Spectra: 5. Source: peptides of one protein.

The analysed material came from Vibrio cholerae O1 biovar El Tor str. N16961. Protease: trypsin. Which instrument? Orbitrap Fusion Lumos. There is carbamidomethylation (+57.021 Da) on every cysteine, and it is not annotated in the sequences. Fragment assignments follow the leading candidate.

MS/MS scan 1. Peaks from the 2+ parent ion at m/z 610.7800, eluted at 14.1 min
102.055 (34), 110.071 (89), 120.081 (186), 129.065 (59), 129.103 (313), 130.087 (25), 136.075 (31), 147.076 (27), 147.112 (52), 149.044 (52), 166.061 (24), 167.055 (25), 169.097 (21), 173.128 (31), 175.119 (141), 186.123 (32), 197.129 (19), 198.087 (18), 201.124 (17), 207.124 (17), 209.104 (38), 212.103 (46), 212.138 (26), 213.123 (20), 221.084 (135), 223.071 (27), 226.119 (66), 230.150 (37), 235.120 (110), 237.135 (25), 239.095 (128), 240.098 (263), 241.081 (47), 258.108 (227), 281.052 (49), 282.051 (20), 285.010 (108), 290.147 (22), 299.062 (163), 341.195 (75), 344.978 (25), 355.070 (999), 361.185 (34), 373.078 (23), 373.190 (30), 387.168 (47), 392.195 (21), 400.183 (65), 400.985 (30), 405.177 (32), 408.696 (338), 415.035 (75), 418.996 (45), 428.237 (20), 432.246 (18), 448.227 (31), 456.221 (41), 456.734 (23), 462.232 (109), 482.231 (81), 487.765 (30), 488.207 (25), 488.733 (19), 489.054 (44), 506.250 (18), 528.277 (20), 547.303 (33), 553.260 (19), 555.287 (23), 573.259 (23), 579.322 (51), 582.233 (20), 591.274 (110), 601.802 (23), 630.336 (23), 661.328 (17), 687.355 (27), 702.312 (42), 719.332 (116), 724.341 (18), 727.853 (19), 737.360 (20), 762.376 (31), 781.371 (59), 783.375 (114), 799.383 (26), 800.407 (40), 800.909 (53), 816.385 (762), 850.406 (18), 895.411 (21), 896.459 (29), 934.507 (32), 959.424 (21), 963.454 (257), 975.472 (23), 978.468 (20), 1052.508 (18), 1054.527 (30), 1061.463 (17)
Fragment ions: 816.385: y(7), 408.696: y(7)^2+, 240.098: b(2)-18, 963.454: y(8), 258.108: b(2), 120.081: immonium F, 175.119: y(1), 719.332: y(6), 591.274: y(5), 462.232: y(4), 482.231: y(8)^2+, 226.119: internal-PQ, 400.183: y(7)-17^2+, 387.168: b(3)-18, 241.081: b(2)-17, 702.312: y(6)-17, 102.055: a(1), 361.185: y(3), 405.177: b(3), 373.190: internal-QFP, 573.259: y(5)-18, 290.147: y(2)
Proposed peptide: EQFPQETADR (prob. 0.99)

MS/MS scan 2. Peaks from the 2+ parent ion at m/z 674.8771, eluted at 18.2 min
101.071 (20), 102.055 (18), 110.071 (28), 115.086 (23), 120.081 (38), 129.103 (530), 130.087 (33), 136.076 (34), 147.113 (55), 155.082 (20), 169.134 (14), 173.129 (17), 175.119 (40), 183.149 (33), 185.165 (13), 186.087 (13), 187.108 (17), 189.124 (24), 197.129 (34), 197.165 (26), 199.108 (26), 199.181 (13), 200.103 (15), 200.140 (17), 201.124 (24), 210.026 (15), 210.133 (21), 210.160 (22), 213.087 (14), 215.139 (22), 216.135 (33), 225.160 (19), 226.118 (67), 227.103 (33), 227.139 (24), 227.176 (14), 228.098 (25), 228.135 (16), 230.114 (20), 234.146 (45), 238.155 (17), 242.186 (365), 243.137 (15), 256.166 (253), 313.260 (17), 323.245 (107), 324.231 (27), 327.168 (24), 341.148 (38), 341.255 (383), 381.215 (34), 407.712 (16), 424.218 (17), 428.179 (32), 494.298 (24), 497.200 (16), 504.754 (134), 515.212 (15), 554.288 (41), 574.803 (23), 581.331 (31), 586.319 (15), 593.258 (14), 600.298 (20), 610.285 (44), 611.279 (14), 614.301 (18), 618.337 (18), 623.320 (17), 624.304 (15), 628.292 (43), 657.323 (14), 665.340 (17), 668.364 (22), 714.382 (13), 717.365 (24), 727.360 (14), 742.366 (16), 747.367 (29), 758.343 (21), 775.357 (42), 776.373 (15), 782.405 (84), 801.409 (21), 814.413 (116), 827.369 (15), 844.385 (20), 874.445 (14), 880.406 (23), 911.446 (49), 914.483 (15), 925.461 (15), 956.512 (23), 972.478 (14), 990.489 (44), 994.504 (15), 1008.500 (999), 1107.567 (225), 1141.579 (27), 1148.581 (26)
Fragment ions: 1008.500: y(9), 129.103: y(1)-18, 341.255: b(3), 242.186: b(2), 1107.567: y(10), 504.754: y(9)^2+, 323.245: b(3)-18, 782.405: y(7), 147.113: y(1), 911.446: y(8), 234.146: y(2), 990.489: y(9)-18, 628.292: internal-PENSSL, 554.288: y(10)^2+, 341.148: internal-PEN, 120.081: immonium F, 197.129: internal-VP, 381.215: y(3), 130.087: y(1)-17, 216.135: y(2)-18, 227.103: internal-PE, 428.179: internal-PENS, 581.331: y(5), 324.231: b(3)-17, 199.108: internal-PE-28, 494.298: y(4), 201.124: internal-SL, 668.364: y(6), 225.160: b(2)-17, 102.055: immonium E, 618.337: y(11)^2+, 173.129: internal-SL-28, 313.260: a(3), 515.212: internal-PENSS, 169.134: internal-VP-28
Proposed peptide: LKVPENSSLFSK (prob. 0.99)

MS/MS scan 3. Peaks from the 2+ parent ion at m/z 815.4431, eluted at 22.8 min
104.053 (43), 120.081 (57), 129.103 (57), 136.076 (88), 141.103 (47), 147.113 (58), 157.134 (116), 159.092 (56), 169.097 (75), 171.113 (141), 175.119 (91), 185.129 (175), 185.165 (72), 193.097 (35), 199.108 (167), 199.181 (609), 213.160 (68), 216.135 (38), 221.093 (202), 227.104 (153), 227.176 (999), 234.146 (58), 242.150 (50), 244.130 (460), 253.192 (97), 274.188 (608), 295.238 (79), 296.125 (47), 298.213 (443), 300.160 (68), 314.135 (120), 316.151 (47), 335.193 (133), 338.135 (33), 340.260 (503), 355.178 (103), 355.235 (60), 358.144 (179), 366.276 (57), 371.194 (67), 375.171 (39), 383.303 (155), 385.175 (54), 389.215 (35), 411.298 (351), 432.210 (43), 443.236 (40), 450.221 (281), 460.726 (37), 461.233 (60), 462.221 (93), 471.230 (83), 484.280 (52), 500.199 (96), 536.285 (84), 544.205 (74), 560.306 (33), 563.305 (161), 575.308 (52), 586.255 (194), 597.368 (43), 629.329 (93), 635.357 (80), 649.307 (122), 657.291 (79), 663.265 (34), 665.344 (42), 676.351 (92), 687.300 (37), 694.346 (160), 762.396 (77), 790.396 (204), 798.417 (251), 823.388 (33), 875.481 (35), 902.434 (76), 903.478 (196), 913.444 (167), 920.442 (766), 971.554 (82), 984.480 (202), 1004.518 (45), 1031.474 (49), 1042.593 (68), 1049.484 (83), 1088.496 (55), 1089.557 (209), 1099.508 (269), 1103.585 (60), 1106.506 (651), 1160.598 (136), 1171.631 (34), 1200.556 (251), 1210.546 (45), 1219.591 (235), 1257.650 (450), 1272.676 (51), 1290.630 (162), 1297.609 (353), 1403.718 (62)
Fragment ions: 227.176: b(2), 920.442: y(8), 1106.506: y(10), 199.181: a(2), 340.260: b(3), 298.213: internal-LLA, 411.298: b(4), 450.221: y(4), 1219.591: y(11), 586.255: internal-PEMID, 358.144: internal-PEM, 1290.630: y(12), 563.305: y(5), 694.346: y(6), 383.303: a(4), 335.193: y(3), 1049.484: y(9), 471.230: internal-PEMI, 902.434: y(8)-18, 371.194: internal-AIGE, 1403.718: y(13), 355.235: internal-LAIG, 234.146: y(2), 147.113: y(1), 129.103: y(1)-18, 1088.496: y(10)-18, 242.150: internal-AIG, 1031.474: y(9)-18, 104.053: immonium M, 432.210: y(4)-18, 216.135: y(2)-18, 687.300: internal-PEMIDT, 460.726: y(8)^2+, 823.388: y(7)
Proposed peptide: LLLAIGEPEMIDTSK (prob. 0.99)

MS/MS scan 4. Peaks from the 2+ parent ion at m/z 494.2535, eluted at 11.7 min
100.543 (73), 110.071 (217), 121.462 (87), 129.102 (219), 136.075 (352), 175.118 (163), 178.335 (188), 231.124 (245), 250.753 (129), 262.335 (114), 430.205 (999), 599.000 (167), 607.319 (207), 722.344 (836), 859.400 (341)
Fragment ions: 430.205: y(7)^2+, 722.344: y(6), 859.400: y(7), 110.071: immonium H, 607.319: y(5), 175.118: y(1)
Proposed peptide: KHDDFVAR (prob. 0.99)

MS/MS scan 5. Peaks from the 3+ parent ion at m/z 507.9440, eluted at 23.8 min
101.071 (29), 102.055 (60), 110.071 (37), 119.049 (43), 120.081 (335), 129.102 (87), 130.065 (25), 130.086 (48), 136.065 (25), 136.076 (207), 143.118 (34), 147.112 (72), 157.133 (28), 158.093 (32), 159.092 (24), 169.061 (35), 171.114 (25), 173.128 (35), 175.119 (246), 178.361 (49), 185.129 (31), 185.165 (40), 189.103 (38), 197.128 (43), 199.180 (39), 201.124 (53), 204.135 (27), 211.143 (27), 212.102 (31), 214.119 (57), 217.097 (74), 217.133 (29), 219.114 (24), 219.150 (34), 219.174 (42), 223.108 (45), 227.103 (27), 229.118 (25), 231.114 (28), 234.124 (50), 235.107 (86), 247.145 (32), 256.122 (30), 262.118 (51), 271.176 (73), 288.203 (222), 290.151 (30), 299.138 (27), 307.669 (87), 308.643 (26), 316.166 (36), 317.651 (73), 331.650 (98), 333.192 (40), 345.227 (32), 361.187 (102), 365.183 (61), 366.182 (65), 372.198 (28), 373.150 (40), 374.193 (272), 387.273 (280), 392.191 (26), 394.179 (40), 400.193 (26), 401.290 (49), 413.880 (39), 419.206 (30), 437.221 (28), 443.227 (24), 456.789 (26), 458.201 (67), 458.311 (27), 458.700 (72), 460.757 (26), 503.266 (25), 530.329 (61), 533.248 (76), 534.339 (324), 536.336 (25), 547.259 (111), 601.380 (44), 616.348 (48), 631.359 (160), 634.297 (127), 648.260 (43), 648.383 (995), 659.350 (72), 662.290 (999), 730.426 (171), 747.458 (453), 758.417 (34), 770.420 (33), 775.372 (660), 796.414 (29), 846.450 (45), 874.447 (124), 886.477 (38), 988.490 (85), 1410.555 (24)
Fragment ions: 662.290: b(5), 648.383: y(5), 775.372: b(6), 747.458: y(6), 120.081: immonium F, 534.339: y(4), 387.273: y(3), 175.119: y(1), 288.203: y(2), 730.426: y(6)-17, 631.359: y(5)-17, 634.297: a(5), 874.447: b(7), 547.259: internal-FRNE, 361.187: internal-VNF, 331.650: b(5)^2+, 235.107: a(2), 988.490: b(8), 533.248: b(4), 271.176: y(2)-17, 102.055: immonium E, 214.119: internal-VN, 262.118: internal-NF, 234.124: internal-NF-28, 846.450: a(7), 219.150: internal-FV-28, 247.145: internal-FV, 158.093: y(1)-17, 419.206: b(3), 400.193: internal-RNE
Proposed peptide: DFRNEIVNFVLR (prob. 0.99)

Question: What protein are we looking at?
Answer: Serine/threonine kinase YeaG (VC_1872, Q9KQX5).

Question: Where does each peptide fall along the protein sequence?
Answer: LLLAIGEPEMIDTSK (42-56), LKVPENSSLFSK (373-384), EQFPQETADR (457-466), DFRNEIVNFVLR (551-562), KHDDFVAR (612-619).

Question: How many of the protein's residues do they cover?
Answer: Covered residues: 57/644 (9%).